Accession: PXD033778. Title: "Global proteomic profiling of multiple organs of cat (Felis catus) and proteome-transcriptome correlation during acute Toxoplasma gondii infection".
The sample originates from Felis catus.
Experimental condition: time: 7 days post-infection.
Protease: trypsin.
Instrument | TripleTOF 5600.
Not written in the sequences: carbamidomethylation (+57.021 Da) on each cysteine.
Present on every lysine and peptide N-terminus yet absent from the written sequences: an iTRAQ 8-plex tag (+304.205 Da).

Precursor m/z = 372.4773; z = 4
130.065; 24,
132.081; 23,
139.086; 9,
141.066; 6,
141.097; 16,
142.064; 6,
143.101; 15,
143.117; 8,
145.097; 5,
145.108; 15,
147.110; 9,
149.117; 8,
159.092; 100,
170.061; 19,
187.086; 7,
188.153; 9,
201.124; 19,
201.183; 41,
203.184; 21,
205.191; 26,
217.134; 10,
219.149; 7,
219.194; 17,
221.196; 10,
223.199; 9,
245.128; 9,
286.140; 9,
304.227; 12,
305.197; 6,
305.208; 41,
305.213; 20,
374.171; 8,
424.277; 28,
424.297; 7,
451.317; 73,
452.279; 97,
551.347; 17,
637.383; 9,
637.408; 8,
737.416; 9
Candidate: FVADLWK
Confidence: very strong
Mods: only the fixed ones
Theoretical neutral mass: 1485.8805 Da
Precursor error: -0.3 ppm
Explained intensity: 43%
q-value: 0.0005
From protein: Myosin heavy chain 11 (MYH11, A0ABI7XLU1)
Residues: 621-627
Order taken from the database: none
Identified fragments: immonium W 159.09, y4(4+) 217.13, int VAD 286.14, cleaved tag 305.21, y1 451.32, b1 452.28, b2 551.35, y2 637.41, b4 737.42